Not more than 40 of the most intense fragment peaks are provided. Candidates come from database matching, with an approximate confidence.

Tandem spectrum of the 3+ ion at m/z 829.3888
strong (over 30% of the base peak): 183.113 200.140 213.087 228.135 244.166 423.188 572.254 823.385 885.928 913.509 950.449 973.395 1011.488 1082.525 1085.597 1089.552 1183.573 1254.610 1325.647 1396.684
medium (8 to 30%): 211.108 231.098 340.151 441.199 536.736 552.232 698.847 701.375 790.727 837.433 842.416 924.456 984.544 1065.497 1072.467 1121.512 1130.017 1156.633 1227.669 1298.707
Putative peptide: QVETEESGMVAAATASSNLKAS(+79.97)PK (probable)
PTMs: phosphorylation on S22 | Error: +1.5 ppm | Intensity explained: 81% | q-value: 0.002 | Measured neutral mass: 2485.145 Da
Fragment ions: 200.140: a2, 1183.573: y11, 1011.488: y9, 1254.610: y12, 1082.525: y10, 1396.684: y14, 823.385: prec-H2O+++, 950.449: y19++, 228.135: b2, 1325.647: y13, 244.166: y2, 973.395: b9-H2O, 885.928: y18++, 1085.597: y11-H3PO4, 213.087: int ET-H2O, 913.509: y9-H3PO4, 441.199: b4-NH3, 1065.497: y21++, 211.108: b2-NH3, 924.456: y8, 1298.707: y14-H3PO4, 698.847: y14++, 1130.017: y22++, 984.544: y10-H3PO4, 231.098: int ET, 1156.633: y12-H3PO4, 842.416: y17++, 1227.669: y13-H3PO4, 340.151: b3-NH3, 1121.512: y22-NH3++, 1072.467: b10-H2O

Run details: Sample species: Cricetulus griseus. Conditions of this sample: strain: CHO-K1GS (non-antibody producing); material: cell pellet; medium: CD FortiCHO with 4 mM L-glutamine; treatment: cycloheximide before harvest; dose: 100 µg/ml for 5 min; time: 96 h (exponential phase). Proteolytic enzyme: trypsin. The instrument was Orbitrap Eclipse, and the fragmentation method was HCD.